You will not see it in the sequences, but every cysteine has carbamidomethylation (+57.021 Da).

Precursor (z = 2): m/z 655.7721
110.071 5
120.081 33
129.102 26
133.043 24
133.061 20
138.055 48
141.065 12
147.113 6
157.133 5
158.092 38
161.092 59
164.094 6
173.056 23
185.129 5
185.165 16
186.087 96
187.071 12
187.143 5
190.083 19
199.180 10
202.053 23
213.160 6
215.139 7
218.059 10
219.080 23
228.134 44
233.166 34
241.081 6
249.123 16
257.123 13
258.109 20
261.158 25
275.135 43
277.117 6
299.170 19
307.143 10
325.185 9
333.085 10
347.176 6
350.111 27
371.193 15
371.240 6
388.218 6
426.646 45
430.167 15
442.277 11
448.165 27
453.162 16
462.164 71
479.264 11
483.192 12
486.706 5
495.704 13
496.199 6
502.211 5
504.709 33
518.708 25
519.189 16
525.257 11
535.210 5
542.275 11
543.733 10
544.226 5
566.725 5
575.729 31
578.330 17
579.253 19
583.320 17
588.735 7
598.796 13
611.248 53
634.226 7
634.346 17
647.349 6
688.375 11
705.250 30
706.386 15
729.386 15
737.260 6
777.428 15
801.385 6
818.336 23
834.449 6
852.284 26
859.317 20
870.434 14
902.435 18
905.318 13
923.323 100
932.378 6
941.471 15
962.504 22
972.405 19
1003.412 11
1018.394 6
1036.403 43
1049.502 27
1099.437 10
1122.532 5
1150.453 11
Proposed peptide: AM[+15.9949]KDDCDALNAA, probability 99%
Chemical formula: C50H83N15O22S2; Mass error: +1.4 ppm; Share of listed intensity explained: 38%; Backbone bonds with an ion: 8 of 11; Protein match: Uncharacterized protein (PSYICH_LOCUS2983, A0A9P0CMK9); Species: Psylliodes chrysocephalus; Neutral mass: 1309.530 Da; Residues the ladder does not order: A1-M2, D4-C6
Annotation:
* 133.04 = immonium C(cam)
* 161.09 = y2
* 219.08 = b2
* 257.12 = y3-H2O
* 258.11 = y3-NH3
* 275.14 = y3
* 299.17 = int(ALN)
* 347.18 = b3
* 371.19 = y4-NH3
* 388.22 = y4
* 426.65 = b7(2+)
* 453.16 = b8-H2O(2+)
* 462.16 = b8(2+)
* 518.71 = b9(2+)
* 519.19 = int(KDDC)
* 566.73 = b10-H2O(2+)
* 575.73 = b10(2+)
* 611.25 = b11(2+)
* 737.26 = b6
* 852.28 = b7
* 905.32 = b8-H2O
* 923.32 = b8
* 972.41 = b9-CH4SO
* 1018.39 = b9-H2O
* 1036.40 = b9
* 1150.45 = b10

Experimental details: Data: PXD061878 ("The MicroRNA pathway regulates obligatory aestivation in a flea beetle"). Sample origin: Psylliodes chrysocephalus. Sample details: material: whole body, adult females (pool of 4). Protease for the digest: trypsin. Acquired on Q Exactive with HCD.